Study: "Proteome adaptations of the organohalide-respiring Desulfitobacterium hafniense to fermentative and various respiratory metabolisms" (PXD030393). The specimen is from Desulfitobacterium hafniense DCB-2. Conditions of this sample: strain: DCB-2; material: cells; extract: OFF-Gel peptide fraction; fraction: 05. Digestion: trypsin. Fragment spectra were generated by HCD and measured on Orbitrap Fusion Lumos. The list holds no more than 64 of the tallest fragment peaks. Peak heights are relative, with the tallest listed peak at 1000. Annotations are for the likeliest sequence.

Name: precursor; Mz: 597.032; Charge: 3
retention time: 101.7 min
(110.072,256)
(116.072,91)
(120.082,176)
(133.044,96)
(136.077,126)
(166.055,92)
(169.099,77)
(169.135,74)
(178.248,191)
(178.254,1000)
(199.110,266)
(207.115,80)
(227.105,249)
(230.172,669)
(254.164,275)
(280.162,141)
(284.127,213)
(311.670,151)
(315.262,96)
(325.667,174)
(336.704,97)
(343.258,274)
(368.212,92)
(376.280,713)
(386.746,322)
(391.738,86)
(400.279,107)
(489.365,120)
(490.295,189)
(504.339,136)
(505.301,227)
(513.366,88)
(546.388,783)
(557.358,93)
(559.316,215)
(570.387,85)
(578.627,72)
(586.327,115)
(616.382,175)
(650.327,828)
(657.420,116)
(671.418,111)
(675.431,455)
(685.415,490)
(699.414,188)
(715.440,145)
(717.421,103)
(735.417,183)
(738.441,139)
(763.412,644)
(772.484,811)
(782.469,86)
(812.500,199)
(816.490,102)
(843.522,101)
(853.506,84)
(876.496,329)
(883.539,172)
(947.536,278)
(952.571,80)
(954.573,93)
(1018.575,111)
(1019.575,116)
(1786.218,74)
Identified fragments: imm F 120.08; cleaved tag 230.17; y1 376.28; b2 400.28; y2 504.34; b3 513.37; b4 570.39; a5 657.42; b5 685.42; y4 738.44; b6 782.47; b8 952.57
Best candidate: (+229.16)-GIIGDPVAVSFQK(+229.16)
Probability correct: 90%
PTMs: a TMT 6/10/11-plex tag on the N-terminus and a TMT 6/10/11-plex tag on K13; Matched intensity: 20%; Backbone bonds with an ion: 9 of 12; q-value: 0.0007; Species: Desulfitobacterium hafniense; Measured neutral mass: 1788.074 Da
Another precursor seems to contribute: (+229.16)-LM(+15.99)C(+57.02)LIAAPEGIK(+229.16), 3+, precursor 597.35. Ions: y2 489.37; b2 490.30; y3 546.39; b3 650.33; y4 675.43; b4 763.41; y5 772.48; y6 843.52; b5 876.50; b6 947.54; b7 1018.58